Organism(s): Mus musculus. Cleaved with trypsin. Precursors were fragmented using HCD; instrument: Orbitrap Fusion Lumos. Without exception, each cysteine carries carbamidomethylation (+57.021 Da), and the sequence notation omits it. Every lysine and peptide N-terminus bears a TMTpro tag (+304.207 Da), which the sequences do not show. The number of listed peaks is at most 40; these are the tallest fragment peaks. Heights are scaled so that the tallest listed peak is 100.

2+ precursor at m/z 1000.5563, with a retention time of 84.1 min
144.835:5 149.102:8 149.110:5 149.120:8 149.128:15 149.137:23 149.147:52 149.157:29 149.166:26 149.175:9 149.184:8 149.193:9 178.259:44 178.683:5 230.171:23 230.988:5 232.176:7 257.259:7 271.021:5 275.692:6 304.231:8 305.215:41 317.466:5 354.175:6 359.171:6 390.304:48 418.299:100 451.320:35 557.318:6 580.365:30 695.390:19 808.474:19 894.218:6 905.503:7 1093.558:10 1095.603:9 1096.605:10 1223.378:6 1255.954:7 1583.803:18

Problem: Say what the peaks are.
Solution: 451.32 y1 +K, 580.37 y2 +E, 695.39 y3 +D, 808.47 y4 +L, 1095.60 y7 +GMV, 418.30 b1 +L, 905.50 b5, 1093.56 b7 +GM, 390.30 a1, 359.17 int. PFN, 305.22 whole tag, 1096.61 y7 M+1

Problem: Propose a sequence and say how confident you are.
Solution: LPFNEGMVLDEK
Probability correct: 0.99

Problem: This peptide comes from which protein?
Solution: ATP-binding cassette sub-family B member 10, mitochondrial (Abcb10, Q9JI39), residues 440 to 451.

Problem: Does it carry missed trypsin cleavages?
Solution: No, none.